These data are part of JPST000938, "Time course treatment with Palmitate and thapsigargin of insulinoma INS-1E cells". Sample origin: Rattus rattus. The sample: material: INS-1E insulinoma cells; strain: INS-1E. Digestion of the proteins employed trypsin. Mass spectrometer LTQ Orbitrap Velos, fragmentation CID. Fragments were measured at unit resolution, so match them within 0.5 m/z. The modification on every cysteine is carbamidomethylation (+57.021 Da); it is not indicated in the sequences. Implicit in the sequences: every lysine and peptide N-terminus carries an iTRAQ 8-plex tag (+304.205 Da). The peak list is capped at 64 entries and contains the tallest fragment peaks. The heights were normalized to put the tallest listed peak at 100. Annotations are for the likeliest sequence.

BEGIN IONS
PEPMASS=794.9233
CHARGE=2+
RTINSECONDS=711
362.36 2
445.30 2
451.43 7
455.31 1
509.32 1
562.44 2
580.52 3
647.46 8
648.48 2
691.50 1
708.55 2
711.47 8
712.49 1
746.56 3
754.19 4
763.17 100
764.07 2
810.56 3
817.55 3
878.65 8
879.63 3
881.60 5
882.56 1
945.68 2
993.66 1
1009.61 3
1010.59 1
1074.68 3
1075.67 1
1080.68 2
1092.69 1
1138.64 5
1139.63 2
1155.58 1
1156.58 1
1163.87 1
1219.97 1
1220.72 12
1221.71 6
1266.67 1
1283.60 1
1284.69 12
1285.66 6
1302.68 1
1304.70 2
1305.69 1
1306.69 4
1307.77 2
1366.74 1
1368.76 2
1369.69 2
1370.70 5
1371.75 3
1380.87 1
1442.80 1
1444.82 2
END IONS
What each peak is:
* 451.43 = y1 +K
* 580.52 = y2 +E
* 708.55 = y3 +Q
* 878.65 = y5 +VA
* 1080.68 = y7 +SD
* 362.36 = b1 +G
* 711.47 = b4 +M[+15.9949]SD
* 810.56 = b5 +V
* 881.60 = b6 +A
* 1009.61 = b7 +Q
* 1138.64 = b8 +E
* 712.49 = b4+i
* 879.63 = y5+i
* 882.56 = b6+i
* 1010.59 = b7+i
* 1139.63 = b8+i
Leading candidate: GM[+15.9949]SDVAQEK
Certainty: near certain
Mods: oxidation on M2; Calculated monoisotopic mass: 1587.8388 Da; Precursor error: -4.2 ppm; Explained intensity: 21%; Bond coverage: 7 of 8; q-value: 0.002; Protein match: Protein flightless-1 homolog (Flii, Q5RKI5); Observed mass: 1587.832 Da; Residues the ladder does not order: S3-D4